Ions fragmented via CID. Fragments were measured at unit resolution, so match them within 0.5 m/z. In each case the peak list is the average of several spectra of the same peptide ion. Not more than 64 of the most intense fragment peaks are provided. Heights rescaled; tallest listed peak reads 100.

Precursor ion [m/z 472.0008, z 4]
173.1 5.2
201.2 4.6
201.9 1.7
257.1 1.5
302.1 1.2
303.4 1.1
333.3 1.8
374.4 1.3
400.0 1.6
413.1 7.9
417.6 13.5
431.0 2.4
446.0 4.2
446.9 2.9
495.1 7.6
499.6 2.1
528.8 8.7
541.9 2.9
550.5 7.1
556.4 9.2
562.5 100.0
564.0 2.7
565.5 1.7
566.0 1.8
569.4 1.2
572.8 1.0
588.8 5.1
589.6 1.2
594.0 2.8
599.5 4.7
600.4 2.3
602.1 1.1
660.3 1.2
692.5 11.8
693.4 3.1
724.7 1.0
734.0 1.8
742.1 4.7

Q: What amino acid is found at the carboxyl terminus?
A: Arginine, symbol R.

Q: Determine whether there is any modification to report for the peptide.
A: No reportable modification.

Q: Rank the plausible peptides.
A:
* SLTTVWAEHLSEEVKR | 99%

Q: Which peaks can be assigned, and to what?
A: [(173.1, "a2"), (201.2, "b2"), (495.1, "y12^3"), (499.6, "y8^2"), (528.8, "y13^3"), (556.4, "y14-H2O^3"), (562.5, "y14^3"), (564.0, "y9^2"), (599.5, "y10^2"), (692.5, "y11^2"), (742.1, "y12^2")]

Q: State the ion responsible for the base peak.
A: At m/z 562.5 the ion is y14^3, which denotes the last 14 residues (TTVWAEHLSEEVKR), charge 3+.